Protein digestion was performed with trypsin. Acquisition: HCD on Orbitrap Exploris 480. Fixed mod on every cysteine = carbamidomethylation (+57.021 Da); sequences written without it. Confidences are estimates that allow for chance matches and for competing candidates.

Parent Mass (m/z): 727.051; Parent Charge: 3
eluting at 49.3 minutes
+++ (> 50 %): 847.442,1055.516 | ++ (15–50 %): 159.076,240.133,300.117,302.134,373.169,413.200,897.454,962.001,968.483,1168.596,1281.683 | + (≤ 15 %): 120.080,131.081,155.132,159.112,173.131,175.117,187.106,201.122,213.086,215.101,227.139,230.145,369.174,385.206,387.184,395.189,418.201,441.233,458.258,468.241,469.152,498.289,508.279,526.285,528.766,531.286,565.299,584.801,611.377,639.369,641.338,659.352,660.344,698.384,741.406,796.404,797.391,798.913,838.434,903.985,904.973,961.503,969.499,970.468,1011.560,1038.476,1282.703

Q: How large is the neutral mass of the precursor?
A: 2178.131 Da, from (m/z − 1.00728) × 3.

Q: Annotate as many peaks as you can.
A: 175.117 [y1 +R] | 968.483 [y8] | 1055.516 [y9 +S] | 1168.596 [y10 +L] | 584.801 [y10(2+)] | 1281.683 [y11 +I] | 641.338 [y11(2+)] | 741.406 [y13(2+) +SL] | 798.913 [y14(2+) +D] | 847.442 [y15(2+) +P] | 903.985 [y16(2+) +L] | 961.503 [y17(2+) +D] | 159.076 [b2 +AS] | 373.169 [b4 +VD] | 1038.476 [y9-NH3] | 838.434 [y15-H2O(2+)] | 240.133 [b3-H2O] | 468.241 [b5-H2O] | 565.299 [b6-H2O] | 131.081 [a2] | 230.145 [a3] | 159.112 [int SV-CO] | 187.106 [int SV] | 201.122 [int SL] | 213.086 [int PD] | 215.101 [int VD] | 300.117 [int PDS] | 302.134 [int SVD] | 413.200 [int LPDS] | 526.285 [int PDSLI] | 639.369 [int PDSLIL] | 962.001 [y17(2+)+i]

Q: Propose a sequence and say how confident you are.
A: ASVDLPDSLILSVSHQLNDR
Confidence: secure, 99%

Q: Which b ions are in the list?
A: b2 and b4.

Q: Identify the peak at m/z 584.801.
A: The signal at m/z 584.801 is annotated y10(2+): the last 10 residues (LSVSHQLNDR), charge 2+.